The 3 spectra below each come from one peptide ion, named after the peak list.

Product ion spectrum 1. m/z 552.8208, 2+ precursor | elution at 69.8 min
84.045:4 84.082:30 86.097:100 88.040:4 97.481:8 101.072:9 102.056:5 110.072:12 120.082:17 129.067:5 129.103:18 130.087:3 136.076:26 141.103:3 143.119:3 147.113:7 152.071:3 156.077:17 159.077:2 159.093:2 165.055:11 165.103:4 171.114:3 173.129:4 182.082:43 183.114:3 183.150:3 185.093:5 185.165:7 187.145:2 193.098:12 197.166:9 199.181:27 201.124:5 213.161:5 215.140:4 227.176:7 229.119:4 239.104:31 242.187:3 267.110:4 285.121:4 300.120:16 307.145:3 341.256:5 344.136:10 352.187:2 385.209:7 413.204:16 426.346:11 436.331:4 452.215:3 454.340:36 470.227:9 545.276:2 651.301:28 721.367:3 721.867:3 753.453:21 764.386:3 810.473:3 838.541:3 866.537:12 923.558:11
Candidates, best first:
1) KLVVPSELGY (98%)
Molecular formula: C52H85N11O15
Ions assigned: imm(E-H2O) (84.045); imm(K-NH3) (84.082); imm(L/I) (86.097); imm(E) (102.056); imm(Y) (136.076); y1 (182.082); y2 (239.104); b2 (242.187); b3 (341.256); y3 (352.187); int. VPSE (413.204); b7 (753.453); y7 (764.386); a8 (838.541); b8 (866.537); b9 (923.558)

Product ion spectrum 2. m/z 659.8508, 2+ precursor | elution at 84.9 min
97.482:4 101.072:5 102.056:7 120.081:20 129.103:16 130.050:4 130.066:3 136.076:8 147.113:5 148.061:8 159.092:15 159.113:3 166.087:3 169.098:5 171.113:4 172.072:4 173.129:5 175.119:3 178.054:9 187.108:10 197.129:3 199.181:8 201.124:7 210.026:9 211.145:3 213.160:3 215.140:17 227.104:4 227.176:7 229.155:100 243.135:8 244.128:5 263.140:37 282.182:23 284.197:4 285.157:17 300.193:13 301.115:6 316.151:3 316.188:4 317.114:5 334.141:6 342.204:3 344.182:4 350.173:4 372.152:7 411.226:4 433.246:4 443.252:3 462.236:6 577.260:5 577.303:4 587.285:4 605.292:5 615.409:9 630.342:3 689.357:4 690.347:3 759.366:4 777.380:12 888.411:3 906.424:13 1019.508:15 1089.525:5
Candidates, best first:
1) VSILESLDKWE (99%)
Molecular formula: C60H95N13O20
Ions assigned: imm(E) (102.056); y1-H2O (130.050); y1 (148.061); imm(W) (159.092); a2 (159.113); b2-H2O (169.098); b2 (187.108); b3-H2O (282.182); b3 (300.193); int. SLD (316.151); y2 (334.141); int. SILE (443.252); y3 (462.236); y4 (577.260); y5 (690.347); y6-H2O (759.366); y6 (777.380); y7-H2O (888.411); y7 (906.424); y8 (1019.508)

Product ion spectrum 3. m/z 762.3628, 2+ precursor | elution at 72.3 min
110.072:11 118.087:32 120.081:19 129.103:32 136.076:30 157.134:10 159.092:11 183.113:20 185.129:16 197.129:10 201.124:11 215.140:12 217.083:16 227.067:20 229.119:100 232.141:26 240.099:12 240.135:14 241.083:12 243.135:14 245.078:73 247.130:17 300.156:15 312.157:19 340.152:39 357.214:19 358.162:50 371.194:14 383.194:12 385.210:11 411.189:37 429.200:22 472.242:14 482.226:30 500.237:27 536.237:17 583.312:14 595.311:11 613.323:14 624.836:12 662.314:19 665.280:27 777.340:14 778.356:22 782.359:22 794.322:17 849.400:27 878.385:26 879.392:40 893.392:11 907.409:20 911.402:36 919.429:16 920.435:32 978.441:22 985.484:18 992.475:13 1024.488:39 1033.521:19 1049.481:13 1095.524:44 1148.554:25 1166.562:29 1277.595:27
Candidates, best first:
1) EDLAALEKDYEEV (99%)
Molecular formula: C66H102N14O27
Ions assigned: y1 (118.087); imm(Y) (136.076); int. LA-CO (157.134); int. LA (185.129); int. LE-CO (215.140); a2 (217.083); b2-H2O (227.067); y2-H2O (229.119); int. LE (243.135); b2 (245.078); y2 (247.130); int. DLA (300.156); b3-H2O (340.152); b3 (358.162); int. DLAA (371.194); int. AALE (385.210); b4-H2O (411.189); b4 (429.200); a5 (472.242); b5-H2O (482.226); b5 (500.237); int. EKDY (536.237); b6-H2O (595.311); b6 (613.323); y6 (782.359); y7-H2O (893.392); y7 (911.402); b9 (985.484); y8 (1024.488); y9 (1095.524); b10 (1148.554); y10 (1166.562); b11 (1277.595)

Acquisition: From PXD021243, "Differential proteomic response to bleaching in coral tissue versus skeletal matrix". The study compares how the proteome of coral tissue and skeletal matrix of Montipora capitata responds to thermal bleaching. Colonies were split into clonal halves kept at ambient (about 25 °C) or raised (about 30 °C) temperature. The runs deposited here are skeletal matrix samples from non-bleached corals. Sample conditions: organism: Montipora capitata; material: skeletal matrix; treatment: non-bleached. Proteins were proteolysed with trypsin. Recorded with HCD fragmentation (instrument: Q Exactive).